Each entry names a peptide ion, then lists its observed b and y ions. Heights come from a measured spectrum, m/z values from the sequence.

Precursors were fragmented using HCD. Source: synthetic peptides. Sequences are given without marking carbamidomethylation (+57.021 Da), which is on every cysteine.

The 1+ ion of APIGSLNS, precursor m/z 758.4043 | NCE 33
169.097 Th / 100 b2
220.093 Th / 30 y2
282.181 Th / 56 b3
339.203 Th / 81 b4
426.235 Th / 63 b5
477.230 Th / 31 y5
539.319 Th / 68 b6
653.362 Th / 33 b7
687.367 Th / 62 y7

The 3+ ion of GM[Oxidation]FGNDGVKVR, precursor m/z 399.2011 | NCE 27
175.119 Th / 8 y1
201.645 Th / 3 y3^2
205.064 Th / 16 b2
251.179 Th / 1 y4^2
274.187 Th / 11 y2
279.690 Th / 25 y5^2
337.203 Th / 6 y6^2
352.133 Th / 1 b3
394.225 Th / 16 y7^2
402.282 Th / 27 y3
422.735 Th / 62 y8^2
496.270 Th / 100 y9^2
501.351 Th / 5 y4
558.372 Th / 20 y5
673.399 Th / 10 y6
787.442 Th / 7 y7
844.464 Th / 10 y8

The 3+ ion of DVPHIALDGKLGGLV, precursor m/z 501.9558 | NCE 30
118.086 Th / 60 y1
215.103 Th / 37 b2
231.170 Th / 5 y2
449.214 Th / 17 b4
562.298 Th / 16 b5
596.856 Th / 23 y12^2
633.336 Th / 37 b6
637.349 Th / 11 b13^2
643.414 Th / 26 y7
645.382 Th / 100 y13^2
746.420 Th / 8 b7
758.441 Th / 40 y8
861.446 Th / 10 b8
871.525 Th / 17 y9
942.562 Th / 33 y10
1055.646 Th / 29 y11

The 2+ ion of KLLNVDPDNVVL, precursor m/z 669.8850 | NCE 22
132.102 Th / 2 y1
231.170 Th / 36 y2
355.270 Th / 2 b3
505.269 Th / 24 b9^2
554.803 Th / 100 b10^2
568.382 Th / 9 b5
604.338 Th / 49 b11^2
656.361 Th / 4 y6
683.409 Th / 8 b6
771.388 Th / 3 y7
895.488 Th / 2 b8
1009.531 Th / 24 b9
1108.600 Th / 62 b10
1207.668 Th / 3 b11

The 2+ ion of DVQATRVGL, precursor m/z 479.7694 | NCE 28
132.102 Th / 14 y1
189.123 Th / 29 y2
215.103 Th / 32 b2
288.192 Th / 6 y3
336.177 Th / 4 b6^2
343.161 Th / 16 b3
372.722 Th / 13 y7^2
414.198 Th / 4 b4
444.293 Th / 10 y4
545.341 Th / 37 y5
616.378 Th / 100 y6
671.347 Th / 21 b6
744.436 Th / 98 y7
770.416 Th / 23 b7
827.437 Th / 13 b8